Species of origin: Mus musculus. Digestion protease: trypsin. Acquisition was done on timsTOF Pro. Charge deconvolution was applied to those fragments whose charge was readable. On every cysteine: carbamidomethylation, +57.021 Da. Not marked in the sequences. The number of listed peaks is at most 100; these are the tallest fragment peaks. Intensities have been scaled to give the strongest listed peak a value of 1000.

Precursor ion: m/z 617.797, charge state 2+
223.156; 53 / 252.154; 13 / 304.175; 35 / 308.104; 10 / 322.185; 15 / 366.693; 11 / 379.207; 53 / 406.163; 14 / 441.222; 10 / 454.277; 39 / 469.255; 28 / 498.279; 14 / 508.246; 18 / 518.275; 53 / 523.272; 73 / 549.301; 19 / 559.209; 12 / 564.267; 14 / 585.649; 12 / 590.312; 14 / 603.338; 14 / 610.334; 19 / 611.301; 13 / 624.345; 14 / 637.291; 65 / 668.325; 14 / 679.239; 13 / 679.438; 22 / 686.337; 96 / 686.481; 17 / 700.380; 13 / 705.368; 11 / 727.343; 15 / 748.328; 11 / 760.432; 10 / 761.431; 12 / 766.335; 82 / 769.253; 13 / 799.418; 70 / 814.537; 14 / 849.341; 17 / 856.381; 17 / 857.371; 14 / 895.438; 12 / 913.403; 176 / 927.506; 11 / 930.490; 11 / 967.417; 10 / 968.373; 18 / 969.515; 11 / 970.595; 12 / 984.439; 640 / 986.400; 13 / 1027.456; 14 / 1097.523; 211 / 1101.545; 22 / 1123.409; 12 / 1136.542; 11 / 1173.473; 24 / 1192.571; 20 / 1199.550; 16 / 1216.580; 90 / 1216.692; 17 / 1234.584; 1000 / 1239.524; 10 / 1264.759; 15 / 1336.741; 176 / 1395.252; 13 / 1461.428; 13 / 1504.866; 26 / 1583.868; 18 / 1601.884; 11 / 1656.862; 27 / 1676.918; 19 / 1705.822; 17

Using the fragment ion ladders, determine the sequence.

The uncharged mass of the precursor at m/z 617.797 (2+) is 1233.579 Da.

Take water plus a proton (19.018) as the start and read the y series from the C-terminus:
y? 379.207: +360.189 = residues left unassigned
y? 508.246: +129.039 = E
y? 637.291: +129.045 = E
y? 766.335: +129.044 = E
y? 913.403: +147.068 = F
y? 984.439: +71.036 = A
y? 1097.523: +113.084 = L/I
Interval from the last y ion to the full peptide (MH+): 137.06 = H

b ladder as read from the N-terminus, with a proton (1.007) as the base:
b? 322.185: +321.178 = residues left unassigned
b? 469.255: +147.070 = F
b? 727.343: +258.088 = possibly E + E
b? 856.381: +129.038 = E
MH+ less water exceeds the last b ion by 360.20, corresponding to residues left unassigned

Reading, N- to C-terminus: HLAFEEE<360.189> (unresolved stretches are given as masses). I and L are not distinguished.

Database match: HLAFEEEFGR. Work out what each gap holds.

FGR weighs 360.191, for the gap of 360.189.
Calculated mass 1233.578 Da; observed 1233.579 Da.

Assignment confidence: 99%
Matched peaks:
379.21: y(3)
508.25: y(4)
637.29: y(5)
766.34: y(6)
913.40: y(7)
984.44: y(8)
1097.52: y(9)
322.19: b(3)
469.26: b(4)
727.34: b(6)
856.38: b(7)
748.33: y(6)-H2O
967.42: y(8)-NH3
304.18: b(3)-H2O
223.16: a(2)
1234.58: prec
406.16: internal FEE